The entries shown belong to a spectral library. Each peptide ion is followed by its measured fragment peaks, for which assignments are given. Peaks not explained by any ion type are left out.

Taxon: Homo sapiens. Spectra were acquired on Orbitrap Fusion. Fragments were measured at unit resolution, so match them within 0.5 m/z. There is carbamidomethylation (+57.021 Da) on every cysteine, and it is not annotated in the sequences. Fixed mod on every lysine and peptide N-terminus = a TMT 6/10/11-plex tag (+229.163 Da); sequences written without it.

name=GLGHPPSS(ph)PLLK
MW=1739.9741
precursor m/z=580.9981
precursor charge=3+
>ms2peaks
548.3  1.000 [precursor-H3PO4^3]
594.3  0.771 [b4]
699.4  0.532 [y4]
472.7  0.367 [b8-H3PO4^2]
297.7  0.322 [b4^2]
376.2  0.255 [y1]
525.4  0.241 [y8-H3PO4^2]
574.4  0.237 [y8^2]
457.3  0.206 [b3]
489.2  0.154 [y2]
346.1  0.151 [b5^2]
384.9  0.114 [y5-H3PO4^2]
768.5  0.071 [y5-H3PO4]
700.4  0.067 [y4 13C]
602.3  0.065 [y3]
287.1  0.057 [b1]
855.5  0.044 [y6-H3PO4]
576.2  0.038 [b4-H2O]
595.5  0.022 [b4 13C]
END
Assignment confidence: 95%
Alternatives: GLGHPPS(ph)SPLLK (5%)

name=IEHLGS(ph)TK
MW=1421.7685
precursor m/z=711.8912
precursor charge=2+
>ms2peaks
662.8  1.000 [precursor-H3PO4^2]
472.2  0.048 [b2]
609.3  0.044 [b3]
603.3  0.043 [y4-H3PO4]
343.2  0.034 [b1]
716.3  0.033 [y5-H3PO4]
848.4  0.031 [b6-H3PO4]
722.3  0.031 [b4]
853.4  0.029 [y6-H3PO4]
477.2  0.029 [y2]
982.4  0.027 [y7-H3PO4]
315.2  0.021 [a1]
376.2  0.017 [y1]
546.3  0.011 [y3-H3PO4]
END
Assignment confidence: 95%